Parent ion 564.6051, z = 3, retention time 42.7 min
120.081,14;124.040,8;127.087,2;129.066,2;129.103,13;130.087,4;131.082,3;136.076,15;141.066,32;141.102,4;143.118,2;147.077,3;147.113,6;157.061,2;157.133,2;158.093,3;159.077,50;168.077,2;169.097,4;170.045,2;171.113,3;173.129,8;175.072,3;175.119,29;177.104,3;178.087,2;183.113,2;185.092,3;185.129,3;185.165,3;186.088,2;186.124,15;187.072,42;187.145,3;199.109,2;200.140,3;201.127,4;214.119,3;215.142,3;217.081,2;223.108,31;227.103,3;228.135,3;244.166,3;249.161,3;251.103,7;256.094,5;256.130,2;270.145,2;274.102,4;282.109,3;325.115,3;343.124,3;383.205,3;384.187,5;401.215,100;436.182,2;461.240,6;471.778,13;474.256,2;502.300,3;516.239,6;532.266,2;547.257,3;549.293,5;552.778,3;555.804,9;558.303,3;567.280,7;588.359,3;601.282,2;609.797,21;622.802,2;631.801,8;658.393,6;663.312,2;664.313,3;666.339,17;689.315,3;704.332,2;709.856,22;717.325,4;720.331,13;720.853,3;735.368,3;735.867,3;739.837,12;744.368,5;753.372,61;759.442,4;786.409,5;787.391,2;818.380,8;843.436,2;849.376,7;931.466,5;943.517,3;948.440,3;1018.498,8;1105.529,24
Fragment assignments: 175.119 [y1] | 401.215 [y3] | 516.239 [y4] | 663.312 [y5] | 720.331 [y6] | 849.376 [y7] | 948.440 [y8] | 552.778 [y9²⁺] | 609.797 [y10²⁺] | 666.339 [y11²⁺] | 709.856 [y12²⁺] | 753.372 [y13²⁺] | 187.072 [b2] | 274.102 [b3] | 744.368 [b7] | 843.436 [b8] | 158.093 [y1-NH3] | 383.205 [y3-H2O] | 384.187 [y3-NH3] | 601.282 [y10-NH3²⁺] | 256.094 [b3-H2O] | 343.124 [b4-H2O] | 159.077 [a2] | 147.077 [int SS-CO] | 157.061 [int SS-H2O] | 175.072 [int SS] | 199.109 [int PE-CO] | 200.140 [int IN-CO] | 217.081 [int ES] | 227.103 [int PE] | 228.135 [int IN] | 120.081 [imm F]
Peptide matches:
- GESSINRVEGFDPER (0.99)
Chemical formula: C70H110N22O27
Monoisotopic mass: 1690.7911 Da
Explained intensity: 54%
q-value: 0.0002
Measured neutral mass: 1690.793 Da
Residues whose order the peaks leave open: G1-E2, P13-E14

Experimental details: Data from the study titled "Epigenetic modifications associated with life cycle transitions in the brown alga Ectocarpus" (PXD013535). Taxon: Ectocarpus siliculosus. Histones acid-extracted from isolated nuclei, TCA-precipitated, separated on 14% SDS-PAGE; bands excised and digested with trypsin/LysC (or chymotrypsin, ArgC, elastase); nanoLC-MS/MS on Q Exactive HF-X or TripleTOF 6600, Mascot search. The sample: strain: Ec32; material: histones from isolated nuclei; extract: acid-extracted histones, SDS-PAGE gel band, protease digest. The proteins had been digested by trypsin. Fragmentation by HCD; spectra measured on Q Exactive HF-X.